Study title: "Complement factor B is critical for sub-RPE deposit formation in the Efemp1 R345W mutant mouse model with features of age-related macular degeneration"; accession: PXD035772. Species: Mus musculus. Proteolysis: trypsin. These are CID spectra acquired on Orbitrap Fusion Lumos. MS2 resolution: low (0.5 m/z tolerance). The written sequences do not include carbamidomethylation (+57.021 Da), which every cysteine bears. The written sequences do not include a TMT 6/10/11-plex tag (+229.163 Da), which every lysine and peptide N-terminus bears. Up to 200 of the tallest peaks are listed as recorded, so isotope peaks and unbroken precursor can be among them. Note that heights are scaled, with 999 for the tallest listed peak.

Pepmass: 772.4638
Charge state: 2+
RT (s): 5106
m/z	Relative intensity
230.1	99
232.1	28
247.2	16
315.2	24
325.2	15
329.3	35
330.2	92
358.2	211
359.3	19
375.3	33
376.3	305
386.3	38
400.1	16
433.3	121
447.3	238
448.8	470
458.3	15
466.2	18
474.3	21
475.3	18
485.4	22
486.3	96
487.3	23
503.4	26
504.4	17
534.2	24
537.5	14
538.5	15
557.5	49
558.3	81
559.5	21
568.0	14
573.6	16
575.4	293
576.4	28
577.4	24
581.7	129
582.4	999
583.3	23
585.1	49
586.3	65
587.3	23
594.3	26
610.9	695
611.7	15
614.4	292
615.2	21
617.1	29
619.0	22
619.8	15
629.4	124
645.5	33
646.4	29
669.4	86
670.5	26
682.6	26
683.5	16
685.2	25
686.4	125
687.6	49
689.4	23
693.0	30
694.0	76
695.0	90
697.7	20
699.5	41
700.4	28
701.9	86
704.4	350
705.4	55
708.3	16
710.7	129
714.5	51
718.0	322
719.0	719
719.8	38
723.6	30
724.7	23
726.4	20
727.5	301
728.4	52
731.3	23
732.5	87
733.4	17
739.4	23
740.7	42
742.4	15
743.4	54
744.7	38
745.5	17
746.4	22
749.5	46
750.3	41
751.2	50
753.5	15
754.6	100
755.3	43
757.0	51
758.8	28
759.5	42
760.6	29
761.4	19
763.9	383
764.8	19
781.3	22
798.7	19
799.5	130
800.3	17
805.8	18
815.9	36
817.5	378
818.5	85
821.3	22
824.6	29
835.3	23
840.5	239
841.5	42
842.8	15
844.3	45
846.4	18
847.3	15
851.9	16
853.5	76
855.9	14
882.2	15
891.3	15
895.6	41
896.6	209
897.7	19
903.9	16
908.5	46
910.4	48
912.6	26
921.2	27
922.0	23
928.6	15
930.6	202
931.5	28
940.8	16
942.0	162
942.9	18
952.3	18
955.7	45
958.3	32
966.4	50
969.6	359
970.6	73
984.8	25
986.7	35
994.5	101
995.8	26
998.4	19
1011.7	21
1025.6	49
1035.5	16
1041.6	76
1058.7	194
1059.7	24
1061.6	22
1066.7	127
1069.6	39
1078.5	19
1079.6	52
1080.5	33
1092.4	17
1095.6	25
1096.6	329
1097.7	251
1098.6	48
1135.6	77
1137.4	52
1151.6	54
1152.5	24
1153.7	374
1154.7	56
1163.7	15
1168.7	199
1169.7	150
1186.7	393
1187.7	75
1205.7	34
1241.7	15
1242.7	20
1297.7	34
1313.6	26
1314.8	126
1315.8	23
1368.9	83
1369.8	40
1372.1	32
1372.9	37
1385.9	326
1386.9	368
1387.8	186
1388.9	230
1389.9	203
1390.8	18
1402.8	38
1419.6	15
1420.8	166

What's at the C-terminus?
Residue: lysine (K).

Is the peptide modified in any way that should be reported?
No modification to report.

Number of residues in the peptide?
Peptide length = 9 residues.

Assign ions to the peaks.
376.3 y1 | 447.3 y2 | 575.4 y3 | 704.4 y4 | 817.5 y5 | 930.6 y6 | 1058.7 y7 | 1186.7 y8 | 358.2 b1 | 486.3 b2 | 614.4 b3 | 727.5 b4 | 840.5 b5 | 969.6 b6 | 1097.7 b7 | 1168.7 b8 | 558.3 y3-NH3 | 686.4 y4-H2O | 799.5 y5-H2O | 912.6 y6-H2O | 1041.6 y7-NH3 | 1079.6 b7-H2O | 1151.6 b8-NH3 | 330.2 a1 | 586.3 a3 | 763.9 precursor-H2O²⁺ | 487.3 b2 13C | 559.5 y3-NH3 13C | 576.4 y3 13C | 615.2 b3 13C | 705.4 y4 13C | 728.4 b4 13C | 800.3 y5-H2O 13C | 818.5 y5 13C | 841.5 b5 13C | 931.5 y6 13C | 970.6 b6 13C | 1059.7 y7 13C | 1098.6 b7 13C | 1152.5 b8-NH3 13C | 1187.7 y8 13C

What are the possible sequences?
{"QQQLLEQAK": "confident"}

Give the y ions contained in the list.
y1, y2, y3, y4, y5, y6, y7 and y8.

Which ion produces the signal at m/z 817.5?
What appears at m/z 817.5 is y5, namely the last 5 residues (LEQAK), charge 1+.

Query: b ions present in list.
b1, b2, b3, b4, b5, b6, b7 and b8.